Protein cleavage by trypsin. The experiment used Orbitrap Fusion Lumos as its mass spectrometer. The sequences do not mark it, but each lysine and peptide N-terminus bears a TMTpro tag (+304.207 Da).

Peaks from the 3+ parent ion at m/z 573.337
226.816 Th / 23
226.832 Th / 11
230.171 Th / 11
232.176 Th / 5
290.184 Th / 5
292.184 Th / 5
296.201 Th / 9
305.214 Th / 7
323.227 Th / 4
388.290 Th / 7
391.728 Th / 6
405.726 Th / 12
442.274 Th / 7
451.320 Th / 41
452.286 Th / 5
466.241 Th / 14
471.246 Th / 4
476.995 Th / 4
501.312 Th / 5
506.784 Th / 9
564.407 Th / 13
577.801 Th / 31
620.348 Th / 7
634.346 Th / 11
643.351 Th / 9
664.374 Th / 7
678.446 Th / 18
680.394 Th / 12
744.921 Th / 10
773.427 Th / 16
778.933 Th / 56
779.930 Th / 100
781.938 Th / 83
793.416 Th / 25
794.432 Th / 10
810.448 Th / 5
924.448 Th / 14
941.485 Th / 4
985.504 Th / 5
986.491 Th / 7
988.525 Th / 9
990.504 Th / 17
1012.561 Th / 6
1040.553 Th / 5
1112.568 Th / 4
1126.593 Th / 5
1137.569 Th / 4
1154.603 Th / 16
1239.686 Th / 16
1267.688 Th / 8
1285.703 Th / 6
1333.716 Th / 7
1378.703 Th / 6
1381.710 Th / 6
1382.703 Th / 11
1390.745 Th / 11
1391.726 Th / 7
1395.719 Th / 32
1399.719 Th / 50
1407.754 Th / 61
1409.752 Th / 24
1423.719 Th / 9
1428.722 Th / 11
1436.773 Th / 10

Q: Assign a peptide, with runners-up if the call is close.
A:
#1 GRYEMVNIK (confidence 0.95)

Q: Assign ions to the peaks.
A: 305.21 intact tag; 405.73 b4(2+); 451.32 y1; 471.25 b5(2+); 501.31 b2-17; 564.41 y2; 577.80 b7(2+); 634.35 b8(2+); 664.37 b3-17; 678.45 y3; 793.42 b4-17; 810.45 b4; 924.45 b5-17; 941.49 b5; 1012.56 a6; 1040.55 b6; 1137.57 b7-17; 1154.60 b7; 1239.69 a8; 1267.69 b8

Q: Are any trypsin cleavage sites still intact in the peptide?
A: 1 missed, following R2.

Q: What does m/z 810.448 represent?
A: What appears at m/z 810.448 is b4, namely the first 4 residues (GRYE), charge 1+.